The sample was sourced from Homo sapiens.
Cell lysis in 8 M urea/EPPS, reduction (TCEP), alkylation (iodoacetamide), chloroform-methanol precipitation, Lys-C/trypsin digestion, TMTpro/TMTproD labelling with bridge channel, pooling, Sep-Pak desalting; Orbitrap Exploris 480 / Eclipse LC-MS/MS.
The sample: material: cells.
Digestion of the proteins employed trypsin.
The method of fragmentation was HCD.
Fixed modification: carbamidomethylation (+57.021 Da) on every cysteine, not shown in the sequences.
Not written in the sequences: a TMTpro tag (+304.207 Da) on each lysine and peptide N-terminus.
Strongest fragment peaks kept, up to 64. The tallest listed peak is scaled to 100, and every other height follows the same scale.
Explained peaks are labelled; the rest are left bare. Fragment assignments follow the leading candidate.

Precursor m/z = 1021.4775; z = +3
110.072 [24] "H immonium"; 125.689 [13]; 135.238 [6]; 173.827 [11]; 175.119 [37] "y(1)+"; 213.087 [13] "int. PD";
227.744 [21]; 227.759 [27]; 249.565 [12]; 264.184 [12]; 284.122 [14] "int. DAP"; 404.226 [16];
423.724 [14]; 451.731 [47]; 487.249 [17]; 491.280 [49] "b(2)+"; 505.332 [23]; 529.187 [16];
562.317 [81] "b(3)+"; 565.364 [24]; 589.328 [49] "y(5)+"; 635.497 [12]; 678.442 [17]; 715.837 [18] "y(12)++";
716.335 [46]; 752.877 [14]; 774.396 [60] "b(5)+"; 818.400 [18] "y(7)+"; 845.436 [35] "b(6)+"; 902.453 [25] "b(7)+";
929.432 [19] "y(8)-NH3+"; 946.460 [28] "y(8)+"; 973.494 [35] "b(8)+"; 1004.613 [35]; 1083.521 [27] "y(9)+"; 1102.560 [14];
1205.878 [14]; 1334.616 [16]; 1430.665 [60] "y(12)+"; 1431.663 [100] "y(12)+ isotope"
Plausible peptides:
- ADAPDAGAQSDSELPSYHQNDVSLDR - 90%
Modifications: only the fixed ones; Chemical formula: C121[13C]7H197N35[15N]2O50; Calculated mass: 3061.4186 Da; Error: -2.6 ppm; Cleavages seen: 12 of 25; Species: Homo sapiens; Residues the ladder does not order: A1-D2, P4-D5, Q9-L14, P15-Y17, N20-D21, V22-D25